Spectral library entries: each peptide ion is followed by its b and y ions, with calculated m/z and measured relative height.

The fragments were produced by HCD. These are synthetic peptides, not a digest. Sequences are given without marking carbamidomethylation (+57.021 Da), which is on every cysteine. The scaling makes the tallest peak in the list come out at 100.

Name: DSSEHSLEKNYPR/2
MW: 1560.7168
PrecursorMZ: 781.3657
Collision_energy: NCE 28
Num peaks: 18
175.119 9 y1
272.172 16 y2
435.235 9 y3
549.278 16 y4
556.200 38 b5
572.299 78 y9^2
636.820 13 y10^2
643.232 17 b6
677.373 45 y5
680.336 29 y11^2
723.852 100 y12^2
756.316 8 b7
806.416 27 y6
885.358 18 b8
919.500 34 y7
1006.532 77 y8
1143.591 22 y9
1290.560 12 b11

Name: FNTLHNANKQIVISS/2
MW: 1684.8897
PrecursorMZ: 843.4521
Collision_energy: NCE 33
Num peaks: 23
106.050 2 y1
193.082 20 y2
262.119 49 b2
306.166 8 y3
363.166 42 b3
405.234 1 y4
476.250 6 b4
520.767 18 b9^2
584.797 100 b10^2
613.309 28 b5
641.339 59 b11^2
690.873 22 b12^2
727.352 23 b6
747.415 5 b13^2
790.931 3 b14^2
798.389 24 b7
912.432 39 b8
959.552 2 y9
1040.527 35 b9
1168.586 14 b10
1210.654 8 y11
1281.670 13 b11
1380.738 6 b12

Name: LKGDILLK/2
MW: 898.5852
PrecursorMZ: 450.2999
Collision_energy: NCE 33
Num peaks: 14
147.113 36 y1
242.186 11 b2
260.197 29 y2
299.208 1 b3
373.281 12 y3
393.758 36 y7^2
414.235 12 b4
486.365 17 y4
527.319 18 b5
601.392 4 y5
640.403 18 b6
658.413 100 y6
753.487 2 b7
786.508 28 y7

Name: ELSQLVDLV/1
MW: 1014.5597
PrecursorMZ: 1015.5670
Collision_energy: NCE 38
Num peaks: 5
231.170 19 y2
243.134 100 b2
330.166 51 b3
458.225 47 b4
571.309 22 b5

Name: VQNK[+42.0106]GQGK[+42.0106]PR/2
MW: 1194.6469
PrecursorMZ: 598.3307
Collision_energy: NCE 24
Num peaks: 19
175.119 2 y1
228.134 59 b2
272.172 74 y2
285.156 9 b5^2
342.177 11 b3
427.746 2 y7^2
442.277 9 y3
484.767 41 y8^2
499.299 31 y4
512.283 27 b4
548.797 27 y9^2
569.304 5 b5
627.357 11 y5
684.379 79 y6
697.363 8 b6
754.384 3 b7
854.484 23 y7
924.490 23 b8
968.527 100 y8

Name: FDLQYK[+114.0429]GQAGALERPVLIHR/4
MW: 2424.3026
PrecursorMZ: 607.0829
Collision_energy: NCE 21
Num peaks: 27
263.103 28 b2
376.187 10 b3
420.923 3 y11^3
444.602 7 y12^3
455.227 6 b6^2
487.288 7 y13^3
504.245 18 b4
506.295 9 y14^3
510.309 4 y8^2
547.767 14 b8^2
566.851 15 y9^2
583.285 19 b9^2
587.008 29 y15^3
602.370 19 y10^2
630.880 100 y11^2
641.362 52 y16^3
647.315 4 b11^2
666.399 81 y12^2
684.048 22 y17^3
703.857 4 b12^2
721.743 63 y18^3
730.428 9 y13^2
758.939 30 y14^2
760.085 21 y19^3
909.446 6 b6
961.540 4 y16^2
966.468 4 b7

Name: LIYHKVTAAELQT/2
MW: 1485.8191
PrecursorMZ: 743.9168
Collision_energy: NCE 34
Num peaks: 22
120.066 35 y1
227.175 98 b2
248.124 86 y2
361.208 12 y3
390.239 9 b3
428.258 2 b7^2
463.777 16 b8^2
499.295 72 b9^2
527.298 72 b4
563.816 65 b10^2
620.358 26 b11^2
655.393 63 b5
684.388 7 b12^2
754.461 65 b6
855.509 33 b7
926.546 28 b8
960.536 7 y9
997.583 44 b9
1097.595 7 y10
1126.625 100 b10
1239.710 42 b11
1260.658 5 y11

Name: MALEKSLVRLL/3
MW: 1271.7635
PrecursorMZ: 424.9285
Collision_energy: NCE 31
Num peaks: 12
132.102 2 y1
203.085 14 b2
401.287 12 y3
414.787 20 y7^2
479.308 9 y8^2
500.355 34 y4
535.850 16 y9^2
571.369 38 y10^2
613.440 31 y5
700.472 100 y6
828.567 46 y7
957.609 26 y8

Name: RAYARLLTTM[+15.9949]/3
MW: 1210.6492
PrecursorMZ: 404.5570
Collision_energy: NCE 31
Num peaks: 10
166.053 100 y1
228.146 5 b2
267.101 15 y2
309.677 56 b5^2
366.219 32 b6^2
391.209 12 b3
422.761 43 b7^2
462.246 12 b4
473.285 54 b8^2
523.809 24 b9^2